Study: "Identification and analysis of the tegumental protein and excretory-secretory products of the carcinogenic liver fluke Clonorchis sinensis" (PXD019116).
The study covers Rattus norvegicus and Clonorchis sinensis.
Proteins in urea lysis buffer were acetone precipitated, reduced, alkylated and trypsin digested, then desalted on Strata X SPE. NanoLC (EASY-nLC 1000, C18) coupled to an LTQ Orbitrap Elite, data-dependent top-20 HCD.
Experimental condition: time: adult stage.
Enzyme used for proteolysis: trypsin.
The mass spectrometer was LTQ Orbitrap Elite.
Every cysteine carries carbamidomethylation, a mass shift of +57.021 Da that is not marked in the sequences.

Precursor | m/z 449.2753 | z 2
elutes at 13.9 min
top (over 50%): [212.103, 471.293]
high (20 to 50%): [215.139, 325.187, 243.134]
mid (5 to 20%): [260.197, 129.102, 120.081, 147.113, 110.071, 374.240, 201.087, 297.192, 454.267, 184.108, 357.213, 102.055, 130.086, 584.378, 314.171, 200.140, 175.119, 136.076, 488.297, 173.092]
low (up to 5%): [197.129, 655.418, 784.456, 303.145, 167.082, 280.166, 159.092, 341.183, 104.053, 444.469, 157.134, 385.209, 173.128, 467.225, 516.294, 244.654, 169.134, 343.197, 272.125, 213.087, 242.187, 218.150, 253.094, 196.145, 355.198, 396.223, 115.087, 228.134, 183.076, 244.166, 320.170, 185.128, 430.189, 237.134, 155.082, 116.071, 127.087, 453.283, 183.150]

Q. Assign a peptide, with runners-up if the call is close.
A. IEALPNIK [99%]

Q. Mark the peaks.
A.
y4 471.293
a2 215.139
int. LPN 325.187
b2 243.134
y2 260.197
y1-H2O 129.102
y1 147.113
y3 374.240
y4-NH3 454.267
y3-NH3 357.213
imm(E) 102.055
y1-NH3 130.086
y5 584.378
b3 314.171
y6 655.418
y7 784.456
y2-H2O 242.187
int. ALPN 396.223
y4-H2O 453.283

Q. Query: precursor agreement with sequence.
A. Using the theoretical m/z of 449.2738, one obtains an error of +3.3 ppm.

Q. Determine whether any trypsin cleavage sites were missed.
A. No missed cleavages.

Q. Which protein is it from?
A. glutathione transferase (CLF_106403, H2KRI2, Clonorchis sinensis), residues 197 to 204 (other genes whose proteins hold it: 1).